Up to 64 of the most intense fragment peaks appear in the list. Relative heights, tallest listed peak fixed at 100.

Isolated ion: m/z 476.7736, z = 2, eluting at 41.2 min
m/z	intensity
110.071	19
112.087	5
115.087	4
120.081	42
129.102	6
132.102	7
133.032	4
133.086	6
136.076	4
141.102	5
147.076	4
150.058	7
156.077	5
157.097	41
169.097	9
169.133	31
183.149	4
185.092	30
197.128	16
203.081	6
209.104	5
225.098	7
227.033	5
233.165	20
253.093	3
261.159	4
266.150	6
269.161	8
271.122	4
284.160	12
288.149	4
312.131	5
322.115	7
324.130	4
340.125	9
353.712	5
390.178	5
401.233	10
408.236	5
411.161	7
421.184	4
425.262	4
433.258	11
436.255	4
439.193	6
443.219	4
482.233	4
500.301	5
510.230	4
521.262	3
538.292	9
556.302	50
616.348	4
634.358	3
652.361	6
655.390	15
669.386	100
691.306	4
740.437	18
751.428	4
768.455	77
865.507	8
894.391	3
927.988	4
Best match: SPVLMRHL
Confidence in the match: 0.99
Calculated mass: 951.5324 Da | Precursor mass error: +0.3 ppm | Protein: Flap endonuclease 1 (FEN1, P39748) | Position in protein: 187-194 | Taxon: Homo sapiens | Observed mass: 951.533 Da
Peak annotations: y1 (132.102); y2 (269.161); y3 (425.262); y4 (556.302); y5 (669.386); y6 (768.455); y7 (865.507); y7 2+ (433.258); b2 (185.092); b3 (284.160); y3-NH3 (408.236); y4-H2O (538.292); y5-NH3 (652.361); y6-NH3 (751.428); b3-H2O (266.150); a2 (157.097); int PV-CO (169.133); int PV (197.128); int MR (288.149); int LMR (401.233); int VLMR (500.301); immonium H (110.071); immonium R-NH3 (112.087)

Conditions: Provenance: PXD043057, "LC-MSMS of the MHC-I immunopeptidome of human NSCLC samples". Taxon: Homo sapiens. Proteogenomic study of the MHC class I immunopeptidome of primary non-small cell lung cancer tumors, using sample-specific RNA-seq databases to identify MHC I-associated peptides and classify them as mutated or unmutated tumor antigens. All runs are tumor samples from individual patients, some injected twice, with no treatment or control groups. The sample: material: lung tumor tissue; clinical group: non-small cell lung carcinoma; extract: MHC class I immunoprecipitation (W6/32), eluted peptides. Keep in mind that nobody digested this sample with a protease before measuring it. The instrument used was orbitrap.